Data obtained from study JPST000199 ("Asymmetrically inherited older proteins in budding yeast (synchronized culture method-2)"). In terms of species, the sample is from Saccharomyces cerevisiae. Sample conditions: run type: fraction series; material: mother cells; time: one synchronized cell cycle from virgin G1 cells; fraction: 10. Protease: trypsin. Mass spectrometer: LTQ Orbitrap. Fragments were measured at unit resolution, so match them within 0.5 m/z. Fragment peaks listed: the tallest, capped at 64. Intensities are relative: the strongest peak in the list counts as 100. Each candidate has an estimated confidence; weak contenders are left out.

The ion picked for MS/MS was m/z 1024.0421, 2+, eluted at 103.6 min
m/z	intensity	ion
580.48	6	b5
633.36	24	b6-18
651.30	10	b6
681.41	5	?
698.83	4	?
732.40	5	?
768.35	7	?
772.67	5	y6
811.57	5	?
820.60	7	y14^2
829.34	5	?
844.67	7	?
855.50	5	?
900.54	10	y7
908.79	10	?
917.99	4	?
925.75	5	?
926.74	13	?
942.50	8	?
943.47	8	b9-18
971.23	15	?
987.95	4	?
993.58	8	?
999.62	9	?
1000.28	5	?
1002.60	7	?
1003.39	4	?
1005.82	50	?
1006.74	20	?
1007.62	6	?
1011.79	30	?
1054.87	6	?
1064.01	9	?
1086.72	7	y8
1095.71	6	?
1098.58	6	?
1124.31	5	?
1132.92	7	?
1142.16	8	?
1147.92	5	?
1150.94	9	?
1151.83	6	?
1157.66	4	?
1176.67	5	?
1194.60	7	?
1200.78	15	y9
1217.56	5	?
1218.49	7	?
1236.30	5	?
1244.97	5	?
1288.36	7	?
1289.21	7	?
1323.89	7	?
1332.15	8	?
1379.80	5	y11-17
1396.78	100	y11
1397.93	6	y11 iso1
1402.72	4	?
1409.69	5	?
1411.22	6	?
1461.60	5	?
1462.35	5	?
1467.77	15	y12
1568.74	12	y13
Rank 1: FFLATAPVNWQENQIIR
Estimated confidence: 0.99
Alternatives: none
Modified residues: none | Formula: C96H143N25O25 | Calculated mass: 2046.0687 Da | Matched intensity: 36% | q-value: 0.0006 | Protein: Protein STE12 (STE12, P13574) | Position in protein: 45-61 | Observed mass: 2046.070 Da | Order taken from the database: F1-L3, P7-V8, E12-R17